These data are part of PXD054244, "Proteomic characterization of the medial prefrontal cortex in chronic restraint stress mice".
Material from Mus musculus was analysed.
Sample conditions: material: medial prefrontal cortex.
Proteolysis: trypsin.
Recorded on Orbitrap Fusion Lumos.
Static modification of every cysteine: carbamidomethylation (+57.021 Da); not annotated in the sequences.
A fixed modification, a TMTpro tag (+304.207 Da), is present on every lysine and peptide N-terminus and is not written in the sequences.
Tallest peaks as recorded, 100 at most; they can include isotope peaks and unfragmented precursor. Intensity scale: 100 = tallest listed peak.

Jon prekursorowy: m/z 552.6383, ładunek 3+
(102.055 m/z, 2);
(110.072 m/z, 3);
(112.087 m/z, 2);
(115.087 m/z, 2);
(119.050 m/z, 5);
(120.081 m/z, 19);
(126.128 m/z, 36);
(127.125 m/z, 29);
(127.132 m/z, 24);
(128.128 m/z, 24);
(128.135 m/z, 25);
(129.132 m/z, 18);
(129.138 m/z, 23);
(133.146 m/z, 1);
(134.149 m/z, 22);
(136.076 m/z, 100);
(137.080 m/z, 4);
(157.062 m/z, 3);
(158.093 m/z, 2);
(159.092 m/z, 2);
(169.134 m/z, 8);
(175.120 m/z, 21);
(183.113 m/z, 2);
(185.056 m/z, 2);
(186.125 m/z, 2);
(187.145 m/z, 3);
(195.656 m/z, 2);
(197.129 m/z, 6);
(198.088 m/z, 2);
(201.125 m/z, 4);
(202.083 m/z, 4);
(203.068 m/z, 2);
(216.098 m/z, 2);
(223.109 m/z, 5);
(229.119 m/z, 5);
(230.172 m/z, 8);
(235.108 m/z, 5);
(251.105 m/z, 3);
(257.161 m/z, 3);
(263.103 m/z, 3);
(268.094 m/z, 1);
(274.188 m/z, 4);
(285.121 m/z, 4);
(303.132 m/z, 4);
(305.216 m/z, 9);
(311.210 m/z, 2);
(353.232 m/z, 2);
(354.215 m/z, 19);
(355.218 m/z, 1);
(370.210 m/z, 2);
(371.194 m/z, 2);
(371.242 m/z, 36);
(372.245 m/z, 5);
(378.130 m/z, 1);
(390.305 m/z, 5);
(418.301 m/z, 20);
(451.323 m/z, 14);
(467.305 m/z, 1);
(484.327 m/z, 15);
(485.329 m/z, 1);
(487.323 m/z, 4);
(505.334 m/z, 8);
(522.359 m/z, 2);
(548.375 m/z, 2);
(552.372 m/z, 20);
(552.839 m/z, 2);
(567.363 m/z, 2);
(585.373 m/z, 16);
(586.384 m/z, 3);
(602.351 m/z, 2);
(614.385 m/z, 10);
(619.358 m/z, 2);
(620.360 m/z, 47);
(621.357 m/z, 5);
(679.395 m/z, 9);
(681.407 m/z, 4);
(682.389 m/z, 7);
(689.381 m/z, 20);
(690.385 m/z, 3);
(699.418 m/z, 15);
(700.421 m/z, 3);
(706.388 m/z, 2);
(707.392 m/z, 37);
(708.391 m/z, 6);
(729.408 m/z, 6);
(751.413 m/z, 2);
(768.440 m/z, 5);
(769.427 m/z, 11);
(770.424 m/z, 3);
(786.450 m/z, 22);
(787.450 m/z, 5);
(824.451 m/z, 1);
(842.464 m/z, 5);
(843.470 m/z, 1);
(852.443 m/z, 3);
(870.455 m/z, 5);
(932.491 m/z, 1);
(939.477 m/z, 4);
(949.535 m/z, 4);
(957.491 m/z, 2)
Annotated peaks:
Imm-R-NH3 112.09
reporter ion 126.13
reporter ion 127.13
reporter ion 127.13
reporter ion 128.13
reporter ion 128.14
reporter ion 129.13
reporter ion 129.14
reporter ion 133.15
reporter ion 134.15
Imm-Y 136.08
Imm-Y iso1 137.08
y1-NH3 158.09
internal PV-CO 169.13
y1 175.12
internal SD-H2O 185.06
y3(2+) 186.13
internal PV 197.13
internal NT-H2O 198.09
internal SN 202.08
internal SD 203.07
internal NT 216.10
internal SY-CO 223.11
internal SY 251.11
y2-NH3 257.16
y2 274.19
internal SNT-H2O 285.12
internal SNT 303.13
cleaved tag 305.22
y3-H2O 353.23
y3-NH3 354.22
y3-NH3 iso1 355.22
y3 371.24
y3 iso1 372.25
a1 390.31
b1 418.30
y4-NH3 467.31
y4 484.33
y4 iso1 485.33
b2-H2O 487.32
b2 505.33
y5-H2O 567.36
y5 585.37
b3-H2O 602.35
b3 620.36
a4 679.40
y6-H2O 681.41
y6-NH3 682.39
b4-H2O 689.38
b4-H2O iso1 690.39
y6 699.42
y6 iso1 700.42
b4 707.39
b4 iso1 708.39
y7-H2O 768.44
y7-NH3 769.43
y7-NH3 iso1 770.42
y7 786.45
y7 iso1 787.45
a5 842.46
a5 iso1 843.47
b5-H2O 852.44
b5 870.46
y8-NH3 932.49
b6-H2O 939.48
b6 957.49
Candidates: {"LSDSYSNTLPVR": 0.99}
Modified residues: only the fixed ones
Calculated monoisotopic mass: 1654.8851 Da
Error: +4.8 ppm
Share of listed intensity explained: 84%
Bonds covered: 11 of 11
Protein: BAR/IMD domain-containing adapter protein 2 (Baiap2, Q8BKX1)
Residues: 334-345
Measured neutral mass: 1654.893 Da
Order not shown by the fragments: none